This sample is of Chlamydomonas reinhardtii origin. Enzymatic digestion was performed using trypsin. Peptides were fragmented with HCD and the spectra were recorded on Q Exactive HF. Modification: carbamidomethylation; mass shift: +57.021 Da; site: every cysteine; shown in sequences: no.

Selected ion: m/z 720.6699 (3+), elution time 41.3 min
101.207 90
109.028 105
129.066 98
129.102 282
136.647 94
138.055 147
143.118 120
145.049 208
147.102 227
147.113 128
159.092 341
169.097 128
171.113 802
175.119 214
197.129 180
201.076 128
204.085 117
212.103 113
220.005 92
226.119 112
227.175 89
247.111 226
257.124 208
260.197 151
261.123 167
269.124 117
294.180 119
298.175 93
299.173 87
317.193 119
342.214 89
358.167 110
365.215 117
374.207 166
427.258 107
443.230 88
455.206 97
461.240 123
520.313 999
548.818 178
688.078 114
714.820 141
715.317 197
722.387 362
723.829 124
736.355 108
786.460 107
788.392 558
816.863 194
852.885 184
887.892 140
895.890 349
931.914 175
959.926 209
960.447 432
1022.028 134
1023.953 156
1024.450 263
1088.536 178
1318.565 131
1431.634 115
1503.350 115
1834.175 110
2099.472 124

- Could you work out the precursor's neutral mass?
  2158.988 Da. Working: subtract the proton mass 1.00728 from the m/z, then multiply by 3.

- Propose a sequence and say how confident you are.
  1. LGAGASAWQDDKGDGPSTEAAR (confident)

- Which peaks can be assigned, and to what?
  b_2 171.113 | y_8 788.392 | y_10 960.447 | y_17^2 895.890 | immonium W 159.092 | y_21^2 iso1 1024.450 | y_1 175.119 | y_19^2 959.926 | int GAGA 257.124 | b_15^2 715.317 | y_15^2 816.863 | y_11 1088.536 | y_21^2 1023.953 | y_14-18^2 714.820 | y_13 1318.565 | y_14^2 723.829 | a_2 143.118 | y_3 317.193 | b_4 299.173

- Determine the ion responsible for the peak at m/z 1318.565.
  Identity of m/z 1318.565: y_13 - the last 13 residues (DDKGDGPSTEAAR), charge 1+.

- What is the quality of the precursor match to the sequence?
  The calculated value is m/z 720.6699, and the resulting error is 0.0 ppm.

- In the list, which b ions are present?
  b2, b4 and b15.